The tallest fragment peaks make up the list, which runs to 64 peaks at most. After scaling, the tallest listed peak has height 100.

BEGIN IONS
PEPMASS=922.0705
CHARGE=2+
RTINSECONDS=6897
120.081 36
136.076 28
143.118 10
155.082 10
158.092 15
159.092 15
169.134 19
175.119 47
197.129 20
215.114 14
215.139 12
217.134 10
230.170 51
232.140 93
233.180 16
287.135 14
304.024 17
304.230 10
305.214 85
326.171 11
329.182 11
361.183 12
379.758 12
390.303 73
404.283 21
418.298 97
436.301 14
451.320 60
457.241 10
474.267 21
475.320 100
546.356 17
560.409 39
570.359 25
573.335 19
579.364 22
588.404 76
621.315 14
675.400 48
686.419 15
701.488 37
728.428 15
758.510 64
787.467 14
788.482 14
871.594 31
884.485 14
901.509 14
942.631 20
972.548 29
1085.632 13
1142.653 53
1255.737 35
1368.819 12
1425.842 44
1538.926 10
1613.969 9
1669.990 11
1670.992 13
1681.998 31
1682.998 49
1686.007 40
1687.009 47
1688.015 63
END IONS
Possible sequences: {"(+304.21)-LGLLGLANTLVIEGR": "99%"}
Modifications: a TMTpro tag on the N-terminus; Precursor mass error: +0.1 ppm; Matched intensity: 60%; Backbone bonds with an ion: 14 of 14; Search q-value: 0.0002; Protein match: Peroxisomal multifunctional enzyme type 2 (Hsd17b4, P97852); Location: 169-183; Precursor neutral mass: 1842.126 Da
What each peak is: 158.092 (y1-NH3+); 175.119 (y1+); 197.129 (TL-H2O internal); 215.114 (y2-NH3+); 215.139 (TL internal); 232.140 (y2+); 287.135 (ANT internal); 305.214 (cleaved tag); 329.182 (NTL internal); 361.183 (y3+); 390.303 (a1+); 418.298 (b1+); 457.241 (y4-NH3+); 474.267 (y4+); 475.320 (b2+); 560.409 (a3+); 573.335 (y5+); 588.404 (b3+); 686.419 (y6+); 701.488 (b4+); 758.510 (b5+); 787.467 (y7+); 871.594 (b6+); 884.485 (y8-NH3+); 901.509 (y8+); 942.631 (b7+); 972.548 (y9+); 1085.632 (y10+); 1142.653 (y11+); 1255.737 (y12+); 1368.819 (y13+); 1425.842 (y14+)

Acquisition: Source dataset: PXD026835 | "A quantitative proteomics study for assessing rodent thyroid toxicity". The biological material was derived from Rattus norvegicus. Conditions of this sample: strain: Wistar (RjHan:WI), male; material: liver; fraction: 1. The digestion used trypsin. Data were collected with HCD fragmentation on Q Exactive HF.